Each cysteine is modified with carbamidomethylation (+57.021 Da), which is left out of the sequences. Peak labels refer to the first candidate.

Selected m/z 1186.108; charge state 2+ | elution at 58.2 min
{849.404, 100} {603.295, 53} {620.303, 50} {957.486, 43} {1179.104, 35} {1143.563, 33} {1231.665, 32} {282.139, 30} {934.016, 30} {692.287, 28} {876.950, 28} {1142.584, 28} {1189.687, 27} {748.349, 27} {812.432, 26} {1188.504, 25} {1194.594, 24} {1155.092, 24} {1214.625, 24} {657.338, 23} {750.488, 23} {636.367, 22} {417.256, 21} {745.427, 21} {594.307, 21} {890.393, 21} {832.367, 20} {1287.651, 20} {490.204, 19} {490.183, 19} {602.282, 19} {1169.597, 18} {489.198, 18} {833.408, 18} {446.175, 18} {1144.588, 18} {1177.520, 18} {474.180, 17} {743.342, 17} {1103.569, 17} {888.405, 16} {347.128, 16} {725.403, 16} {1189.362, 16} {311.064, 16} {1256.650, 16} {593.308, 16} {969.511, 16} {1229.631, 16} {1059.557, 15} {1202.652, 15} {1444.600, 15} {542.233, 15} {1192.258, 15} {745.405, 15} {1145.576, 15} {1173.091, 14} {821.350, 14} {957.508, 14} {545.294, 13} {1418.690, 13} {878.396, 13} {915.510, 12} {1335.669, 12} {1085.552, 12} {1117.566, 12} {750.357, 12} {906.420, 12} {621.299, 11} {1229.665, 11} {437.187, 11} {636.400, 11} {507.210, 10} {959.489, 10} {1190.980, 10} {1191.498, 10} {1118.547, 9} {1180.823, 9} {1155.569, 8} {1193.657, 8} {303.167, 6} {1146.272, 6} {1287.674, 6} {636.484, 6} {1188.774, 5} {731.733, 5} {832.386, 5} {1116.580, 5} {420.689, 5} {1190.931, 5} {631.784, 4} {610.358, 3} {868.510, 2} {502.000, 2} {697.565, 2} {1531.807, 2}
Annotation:
545.29,y4
745.43,y6 +SL
957.51,y8 +PD
1085.55,y9 +Q
1142.58,y10 +G
812.43,y15++
507.21,b5
620.30,b6 +L
748.35,b7 +Q
849.40,b8 +T
906.42,b9 +G
1116.58,b11 +PL
1229.67,b12 +L
489.20,b5-H2O
490.18,b5-NH3
602.28,b6-H2O
832.39,b8-NH3
888.41,b9-H2O
Candidate peptides:
1. GNTYALQTGPLLGQPDSLELQR	confident, 99%
Elemental formula: C103H167N29O35; Theoretical neutral mass: 2370.2179 Da; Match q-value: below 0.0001; Observed mass: 2370.201 Da; Residues the ladder does not order: G1-A5, P10-L11, P15-D16, S17-L18, E19-R22

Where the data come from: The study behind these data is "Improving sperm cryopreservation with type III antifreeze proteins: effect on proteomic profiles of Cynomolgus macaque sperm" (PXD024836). Sample details: organism: Macaca fascicularis; material: sperm. Digestion enzyme: trypsin. Spectrometer: timsTOF Pro.